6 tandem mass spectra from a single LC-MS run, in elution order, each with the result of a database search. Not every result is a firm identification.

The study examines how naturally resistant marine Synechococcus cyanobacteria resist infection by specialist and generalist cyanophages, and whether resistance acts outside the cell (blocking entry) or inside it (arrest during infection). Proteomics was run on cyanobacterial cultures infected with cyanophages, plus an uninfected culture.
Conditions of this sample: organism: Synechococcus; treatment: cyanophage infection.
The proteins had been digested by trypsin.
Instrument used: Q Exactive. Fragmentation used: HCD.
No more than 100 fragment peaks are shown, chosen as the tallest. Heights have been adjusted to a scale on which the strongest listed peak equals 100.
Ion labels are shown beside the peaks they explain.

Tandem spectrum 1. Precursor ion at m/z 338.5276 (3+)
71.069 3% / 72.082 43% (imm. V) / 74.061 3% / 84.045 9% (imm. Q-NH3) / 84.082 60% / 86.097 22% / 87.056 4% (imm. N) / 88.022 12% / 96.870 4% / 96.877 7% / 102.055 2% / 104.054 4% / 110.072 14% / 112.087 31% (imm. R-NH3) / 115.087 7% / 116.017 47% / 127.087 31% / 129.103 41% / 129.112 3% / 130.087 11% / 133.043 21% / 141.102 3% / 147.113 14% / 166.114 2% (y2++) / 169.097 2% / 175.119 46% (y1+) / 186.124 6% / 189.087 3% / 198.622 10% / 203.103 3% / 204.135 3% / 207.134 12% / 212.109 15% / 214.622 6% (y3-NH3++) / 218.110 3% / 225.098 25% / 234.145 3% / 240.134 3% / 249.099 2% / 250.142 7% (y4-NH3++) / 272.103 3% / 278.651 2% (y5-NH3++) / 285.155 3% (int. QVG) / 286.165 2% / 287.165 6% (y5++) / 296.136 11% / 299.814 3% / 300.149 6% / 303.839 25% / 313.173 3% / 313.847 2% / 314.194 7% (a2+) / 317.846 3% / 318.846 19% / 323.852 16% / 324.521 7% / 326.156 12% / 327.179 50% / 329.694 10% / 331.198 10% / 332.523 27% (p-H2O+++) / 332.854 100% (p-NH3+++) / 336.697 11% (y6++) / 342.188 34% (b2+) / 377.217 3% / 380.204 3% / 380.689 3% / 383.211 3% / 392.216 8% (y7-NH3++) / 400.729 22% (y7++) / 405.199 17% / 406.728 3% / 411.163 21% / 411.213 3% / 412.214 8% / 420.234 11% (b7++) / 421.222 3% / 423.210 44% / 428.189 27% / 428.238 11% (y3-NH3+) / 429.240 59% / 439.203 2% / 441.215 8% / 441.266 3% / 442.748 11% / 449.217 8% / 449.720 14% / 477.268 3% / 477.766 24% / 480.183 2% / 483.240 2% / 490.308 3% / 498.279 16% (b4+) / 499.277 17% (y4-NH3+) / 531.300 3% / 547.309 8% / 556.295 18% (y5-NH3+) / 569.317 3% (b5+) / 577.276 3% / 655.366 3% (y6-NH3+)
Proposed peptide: (+57.02)-RQVGANRR
Confidence: 60%
Other contenders: n/a

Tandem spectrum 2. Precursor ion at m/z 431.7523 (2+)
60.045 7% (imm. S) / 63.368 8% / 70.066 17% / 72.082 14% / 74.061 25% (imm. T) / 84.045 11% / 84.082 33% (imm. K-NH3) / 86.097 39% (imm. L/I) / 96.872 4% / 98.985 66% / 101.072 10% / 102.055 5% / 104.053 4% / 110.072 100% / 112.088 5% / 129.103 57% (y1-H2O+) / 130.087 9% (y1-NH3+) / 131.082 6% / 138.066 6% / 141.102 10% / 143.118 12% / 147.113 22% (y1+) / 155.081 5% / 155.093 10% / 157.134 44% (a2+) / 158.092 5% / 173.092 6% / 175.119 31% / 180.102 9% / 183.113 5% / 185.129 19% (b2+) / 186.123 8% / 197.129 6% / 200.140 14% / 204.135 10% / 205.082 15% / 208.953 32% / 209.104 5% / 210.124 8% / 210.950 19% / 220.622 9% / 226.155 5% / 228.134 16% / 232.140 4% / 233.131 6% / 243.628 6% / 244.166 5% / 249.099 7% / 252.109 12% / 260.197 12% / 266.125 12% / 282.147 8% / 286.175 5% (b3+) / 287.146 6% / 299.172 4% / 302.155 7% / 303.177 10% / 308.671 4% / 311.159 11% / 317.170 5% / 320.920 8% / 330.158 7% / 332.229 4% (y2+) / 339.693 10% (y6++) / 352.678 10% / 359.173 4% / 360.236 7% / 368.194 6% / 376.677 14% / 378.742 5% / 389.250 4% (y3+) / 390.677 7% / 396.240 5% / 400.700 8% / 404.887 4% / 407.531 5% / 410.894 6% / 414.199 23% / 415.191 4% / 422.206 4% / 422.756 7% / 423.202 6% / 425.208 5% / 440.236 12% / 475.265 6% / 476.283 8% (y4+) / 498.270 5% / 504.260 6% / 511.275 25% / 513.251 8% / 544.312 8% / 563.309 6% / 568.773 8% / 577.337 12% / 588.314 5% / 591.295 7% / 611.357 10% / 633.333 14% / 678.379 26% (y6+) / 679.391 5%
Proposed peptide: ALTTSGK(+57.02)K
Confidence: 75%
Other contenders: n/a

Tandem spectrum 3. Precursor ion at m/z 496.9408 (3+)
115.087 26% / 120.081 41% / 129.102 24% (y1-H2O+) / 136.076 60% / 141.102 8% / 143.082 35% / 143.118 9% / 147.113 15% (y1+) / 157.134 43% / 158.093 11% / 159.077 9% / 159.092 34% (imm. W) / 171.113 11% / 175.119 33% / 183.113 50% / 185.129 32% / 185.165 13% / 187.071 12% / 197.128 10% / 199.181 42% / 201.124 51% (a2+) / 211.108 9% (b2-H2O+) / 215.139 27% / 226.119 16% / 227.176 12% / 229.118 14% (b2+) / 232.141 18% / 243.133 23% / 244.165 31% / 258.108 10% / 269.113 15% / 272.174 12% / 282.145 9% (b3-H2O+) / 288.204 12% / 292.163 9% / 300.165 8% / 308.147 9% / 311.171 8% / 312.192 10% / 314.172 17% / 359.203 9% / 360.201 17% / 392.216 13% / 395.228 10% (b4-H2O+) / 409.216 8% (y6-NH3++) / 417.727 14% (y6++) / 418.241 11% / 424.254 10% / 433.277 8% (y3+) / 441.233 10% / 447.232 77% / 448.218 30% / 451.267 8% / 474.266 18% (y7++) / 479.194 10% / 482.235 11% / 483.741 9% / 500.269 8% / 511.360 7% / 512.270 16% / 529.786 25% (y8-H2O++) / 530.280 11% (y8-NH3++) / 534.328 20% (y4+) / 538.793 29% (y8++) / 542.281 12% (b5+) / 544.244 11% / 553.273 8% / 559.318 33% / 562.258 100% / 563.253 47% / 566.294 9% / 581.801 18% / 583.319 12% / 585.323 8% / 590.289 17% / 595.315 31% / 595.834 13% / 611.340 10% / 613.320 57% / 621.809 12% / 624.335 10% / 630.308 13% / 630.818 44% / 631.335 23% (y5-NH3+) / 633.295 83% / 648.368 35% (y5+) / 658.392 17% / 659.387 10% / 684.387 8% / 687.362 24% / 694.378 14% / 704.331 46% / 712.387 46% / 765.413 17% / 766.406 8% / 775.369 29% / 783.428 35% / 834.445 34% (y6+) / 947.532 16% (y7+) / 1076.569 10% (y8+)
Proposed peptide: EVALELWNTTK(+57.02)K
Confidence: 75%
Other contenders: n/a

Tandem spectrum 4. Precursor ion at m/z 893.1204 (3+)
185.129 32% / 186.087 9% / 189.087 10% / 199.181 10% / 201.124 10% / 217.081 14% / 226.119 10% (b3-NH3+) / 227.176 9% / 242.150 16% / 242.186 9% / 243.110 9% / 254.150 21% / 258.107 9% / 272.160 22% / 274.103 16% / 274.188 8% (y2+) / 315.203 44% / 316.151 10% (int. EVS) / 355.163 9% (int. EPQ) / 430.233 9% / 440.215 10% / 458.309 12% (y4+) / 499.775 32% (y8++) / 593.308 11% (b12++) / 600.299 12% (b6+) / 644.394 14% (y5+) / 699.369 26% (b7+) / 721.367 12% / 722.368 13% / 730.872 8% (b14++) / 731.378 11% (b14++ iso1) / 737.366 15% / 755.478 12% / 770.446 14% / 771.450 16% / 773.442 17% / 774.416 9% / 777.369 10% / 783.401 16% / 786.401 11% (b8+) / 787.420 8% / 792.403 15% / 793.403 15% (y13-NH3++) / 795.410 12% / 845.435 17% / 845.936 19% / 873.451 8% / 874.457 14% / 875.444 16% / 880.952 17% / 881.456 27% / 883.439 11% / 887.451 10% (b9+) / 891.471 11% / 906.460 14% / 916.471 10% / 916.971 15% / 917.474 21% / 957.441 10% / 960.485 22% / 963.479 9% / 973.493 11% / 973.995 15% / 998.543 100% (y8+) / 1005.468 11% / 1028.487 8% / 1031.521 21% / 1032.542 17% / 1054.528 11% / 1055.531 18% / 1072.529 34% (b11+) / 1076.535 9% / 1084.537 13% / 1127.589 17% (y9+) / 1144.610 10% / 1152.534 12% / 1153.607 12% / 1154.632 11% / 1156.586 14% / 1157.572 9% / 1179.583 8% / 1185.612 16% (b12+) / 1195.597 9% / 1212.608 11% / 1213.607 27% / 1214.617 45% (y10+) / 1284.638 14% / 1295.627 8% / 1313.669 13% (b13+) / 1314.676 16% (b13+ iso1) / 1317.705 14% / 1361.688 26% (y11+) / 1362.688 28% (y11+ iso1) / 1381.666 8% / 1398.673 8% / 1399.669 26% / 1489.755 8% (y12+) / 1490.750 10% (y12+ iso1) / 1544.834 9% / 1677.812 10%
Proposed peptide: KGGDLEVSTGQLQFSEPQEWALVR isolated at M+3
Confidence: 95%
Other contenders: KGGDLEVSTGQLQ(+0.98)FSEPQEWALVR isolated at M+2 [5%]
A deamidated peptide is hard to tell from a heavier isotope of the unmodified one.
Bonds covered: 13 of 23

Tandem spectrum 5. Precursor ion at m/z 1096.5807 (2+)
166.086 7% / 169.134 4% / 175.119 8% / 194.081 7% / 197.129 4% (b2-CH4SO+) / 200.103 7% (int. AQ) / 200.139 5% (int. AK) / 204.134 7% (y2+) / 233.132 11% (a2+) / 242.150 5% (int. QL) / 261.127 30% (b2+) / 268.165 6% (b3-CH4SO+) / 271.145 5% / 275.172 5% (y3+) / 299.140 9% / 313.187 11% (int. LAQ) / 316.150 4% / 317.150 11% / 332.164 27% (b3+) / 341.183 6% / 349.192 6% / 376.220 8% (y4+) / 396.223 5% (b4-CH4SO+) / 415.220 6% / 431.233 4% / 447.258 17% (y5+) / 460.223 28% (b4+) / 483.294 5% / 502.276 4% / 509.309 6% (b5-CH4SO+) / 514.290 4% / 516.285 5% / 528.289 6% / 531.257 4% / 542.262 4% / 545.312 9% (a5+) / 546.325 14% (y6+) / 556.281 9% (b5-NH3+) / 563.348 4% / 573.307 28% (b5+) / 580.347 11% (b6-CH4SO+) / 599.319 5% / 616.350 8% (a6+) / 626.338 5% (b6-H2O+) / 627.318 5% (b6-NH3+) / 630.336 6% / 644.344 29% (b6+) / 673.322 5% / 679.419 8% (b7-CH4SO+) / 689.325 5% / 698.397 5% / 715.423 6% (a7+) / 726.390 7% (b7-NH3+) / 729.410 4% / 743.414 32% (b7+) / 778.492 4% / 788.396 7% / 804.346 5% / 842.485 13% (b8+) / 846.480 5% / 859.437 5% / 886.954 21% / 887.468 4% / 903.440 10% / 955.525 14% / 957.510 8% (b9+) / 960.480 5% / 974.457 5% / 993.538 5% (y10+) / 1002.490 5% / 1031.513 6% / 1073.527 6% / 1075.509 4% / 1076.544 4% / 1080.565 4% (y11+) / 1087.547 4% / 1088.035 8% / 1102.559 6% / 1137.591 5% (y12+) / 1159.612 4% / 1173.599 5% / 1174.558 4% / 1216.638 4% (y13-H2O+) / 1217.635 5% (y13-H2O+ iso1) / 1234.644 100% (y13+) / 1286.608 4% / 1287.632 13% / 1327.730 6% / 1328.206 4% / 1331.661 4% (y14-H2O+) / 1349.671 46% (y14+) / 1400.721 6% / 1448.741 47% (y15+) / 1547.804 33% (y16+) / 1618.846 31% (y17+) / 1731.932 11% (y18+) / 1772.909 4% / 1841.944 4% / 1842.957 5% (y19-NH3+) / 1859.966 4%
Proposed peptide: M(+15.99)LAQLAVVDPGSFSNVVATAKG isolated at M+1
Confidence: 99%
Other contenders: n/a
Bonds covered: 16 of 21

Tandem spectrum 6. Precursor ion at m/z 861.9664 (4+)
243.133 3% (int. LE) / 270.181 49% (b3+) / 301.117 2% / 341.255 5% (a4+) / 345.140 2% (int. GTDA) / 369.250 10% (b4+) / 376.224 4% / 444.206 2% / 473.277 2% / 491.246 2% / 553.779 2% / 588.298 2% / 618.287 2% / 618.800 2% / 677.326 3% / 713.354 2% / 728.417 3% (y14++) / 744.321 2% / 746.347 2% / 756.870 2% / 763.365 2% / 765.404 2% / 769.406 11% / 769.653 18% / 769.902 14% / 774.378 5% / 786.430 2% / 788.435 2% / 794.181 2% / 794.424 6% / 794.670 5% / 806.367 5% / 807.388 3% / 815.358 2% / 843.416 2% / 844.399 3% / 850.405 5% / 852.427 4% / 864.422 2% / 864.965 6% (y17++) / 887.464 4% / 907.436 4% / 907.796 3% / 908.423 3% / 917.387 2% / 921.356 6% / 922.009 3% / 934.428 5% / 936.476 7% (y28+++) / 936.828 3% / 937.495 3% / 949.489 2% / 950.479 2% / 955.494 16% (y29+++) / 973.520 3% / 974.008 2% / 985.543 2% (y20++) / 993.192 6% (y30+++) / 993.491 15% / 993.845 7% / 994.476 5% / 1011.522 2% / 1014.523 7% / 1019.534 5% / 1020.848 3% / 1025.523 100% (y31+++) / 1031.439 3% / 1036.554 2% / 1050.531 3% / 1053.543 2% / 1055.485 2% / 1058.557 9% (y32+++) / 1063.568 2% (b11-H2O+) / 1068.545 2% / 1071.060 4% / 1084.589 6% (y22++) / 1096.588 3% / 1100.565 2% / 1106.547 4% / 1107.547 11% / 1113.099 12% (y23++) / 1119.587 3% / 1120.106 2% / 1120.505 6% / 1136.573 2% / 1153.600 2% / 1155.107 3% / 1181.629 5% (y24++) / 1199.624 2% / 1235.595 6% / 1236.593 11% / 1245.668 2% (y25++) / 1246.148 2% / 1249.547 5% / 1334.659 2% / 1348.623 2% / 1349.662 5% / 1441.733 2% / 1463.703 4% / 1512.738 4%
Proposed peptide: GVIVPLGSTEQHGPTGAIGTDALTAEAVALEVGRR isolated at M+2
Confidence: 90%
Other contenders: n/a
Bonds covered: 12 of 34